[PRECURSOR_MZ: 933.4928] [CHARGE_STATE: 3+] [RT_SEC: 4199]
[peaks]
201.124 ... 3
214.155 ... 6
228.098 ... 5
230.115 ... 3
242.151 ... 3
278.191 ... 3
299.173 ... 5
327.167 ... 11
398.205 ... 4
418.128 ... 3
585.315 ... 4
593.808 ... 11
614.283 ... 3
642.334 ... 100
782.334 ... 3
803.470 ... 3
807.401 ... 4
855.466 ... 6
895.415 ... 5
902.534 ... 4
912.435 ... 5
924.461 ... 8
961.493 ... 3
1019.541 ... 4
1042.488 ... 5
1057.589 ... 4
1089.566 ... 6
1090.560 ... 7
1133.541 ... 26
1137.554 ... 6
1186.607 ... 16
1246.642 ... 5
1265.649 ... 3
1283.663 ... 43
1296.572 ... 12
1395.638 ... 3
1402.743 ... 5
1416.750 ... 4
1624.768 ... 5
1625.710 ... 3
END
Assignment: [Acetyl]-ANVADTKLYDILGVPPGASENELK[GG]K (high, 95%)
Modifications: acetylation on the N-terminus and a diglycine remnant of ubiquitin on K24; Monoisotopic mass: 2797.4498 Da; Precursor mass error: +2.4 ppm; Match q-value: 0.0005; Protein: DnaJ homolog subfamily A member 2 (DNAJA2, O60884); Location: 2-26; Protein's organism: Homo sapiens; Neutral mass: 2797.457 Da
Identified fragments:
y11++: 642.334
y11: 1283.663
b10: 1133.541
y10: 1186.607
b3: 327.167
y10++: 593.808
y9 isotope: 1090.560
y9: 1089.566
b8: 855.466
b11: 1246.642
a3: 299.173
b2: 228.098
b13: 1416.750
b4: 398.205
y7: 961.493
y11-H2O: 1265.649
b6: 614.283

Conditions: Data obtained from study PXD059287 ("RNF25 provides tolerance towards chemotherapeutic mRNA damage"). In terms of species, the sample is from Homo sapiens. Sample conditions: strain: HAP1; material: cells; dose: 5 µM; time: 4 hours; extract: diGly (ubiquitin remnant) peptide enrichment. Enzyme: trypsin. Fragmentation: HCD; instrument: Q Exactive Plus.